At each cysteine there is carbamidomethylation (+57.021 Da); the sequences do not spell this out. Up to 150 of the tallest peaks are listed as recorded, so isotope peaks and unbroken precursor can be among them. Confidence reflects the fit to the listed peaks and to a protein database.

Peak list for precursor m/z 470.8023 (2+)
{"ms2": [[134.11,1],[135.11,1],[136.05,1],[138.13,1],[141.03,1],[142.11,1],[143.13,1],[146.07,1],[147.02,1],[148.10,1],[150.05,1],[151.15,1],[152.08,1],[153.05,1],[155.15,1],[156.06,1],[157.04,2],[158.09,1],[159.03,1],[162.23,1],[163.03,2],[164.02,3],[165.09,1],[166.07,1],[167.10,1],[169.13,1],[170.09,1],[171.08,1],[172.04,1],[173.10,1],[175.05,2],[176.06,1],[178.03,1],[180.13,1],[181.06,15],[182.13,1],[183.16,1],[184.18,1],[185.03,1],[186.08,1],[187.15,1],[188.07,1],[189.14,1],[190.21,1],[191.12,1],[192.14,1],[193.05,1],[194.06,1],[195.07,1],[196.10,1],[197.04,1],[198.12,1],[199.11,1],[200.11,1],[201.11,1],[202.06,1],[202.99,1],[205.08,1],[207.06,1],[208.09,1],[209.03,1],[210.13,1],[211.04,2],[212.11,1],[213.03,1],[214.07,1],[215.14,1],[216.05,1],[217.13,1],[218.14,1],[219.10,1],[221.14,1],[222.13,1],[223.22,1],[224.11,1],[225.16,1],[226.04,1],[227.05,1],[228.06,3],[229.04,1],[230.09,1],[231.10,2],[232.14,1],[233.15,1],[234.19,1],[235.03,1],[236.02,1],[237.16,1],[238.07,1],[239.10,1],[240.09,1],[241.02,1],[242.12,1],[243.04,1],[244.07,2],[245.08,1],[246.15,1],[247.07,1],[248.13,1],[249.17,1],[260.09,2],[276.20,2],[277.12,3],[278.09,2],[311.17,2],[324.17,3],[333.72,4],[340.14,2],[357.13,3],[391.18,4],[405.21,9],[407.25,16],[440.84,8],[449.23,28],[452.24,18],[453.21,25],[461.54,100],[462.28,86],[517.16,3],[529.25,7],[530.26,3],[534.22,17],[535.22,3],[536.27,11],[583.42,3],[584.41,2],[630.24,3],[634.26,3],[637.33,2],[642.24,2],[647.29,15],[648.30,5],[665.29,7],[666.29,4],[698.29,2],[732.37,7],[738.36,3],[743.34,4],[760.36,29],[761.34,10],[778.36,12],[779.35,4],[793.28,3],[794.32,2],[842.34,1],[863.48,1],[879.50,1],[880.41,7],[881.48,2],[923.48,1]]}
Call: R[+6.0201]LEELLR[+6.0201]
Certainty: secure
Precursor error: -0.4 ppm | Bond coverage: 6 of 6 | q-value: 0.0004 | Observed mass: 939.590 Da | Order not shown by the fragments: none
Fragment ions: 181.06 y1, 407.25 y3, 536.27 y4, 665.29 y5, 778.36 y6, 405.21 b3, 534.22 b4, 647.29 b5, 760.36 b6, 164.02 y1-NH3, 277.12 y2-NH3, 517.16 b4-NH3, 630.24 b5-NH3, 743.34 b6-NH3, 732.37 a6, 461.54 precursor-H2O 2+, 535.22 b4 isotope, 666.29 y5 isotope, 779.35 y6 isotope

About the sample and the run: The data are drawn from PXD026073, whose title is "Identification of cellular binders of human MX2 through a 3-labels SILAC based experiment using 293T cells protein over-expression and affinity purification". The sample was obtained from Homo sapiens. Recorded for this sample: strain: 293T; material: cell lysate; extract: streptavidin affinity purification. The digestion used trypsin. Spectra from LTQ Orbitrap Velos. Fragment tolerance: 0.5 m/z.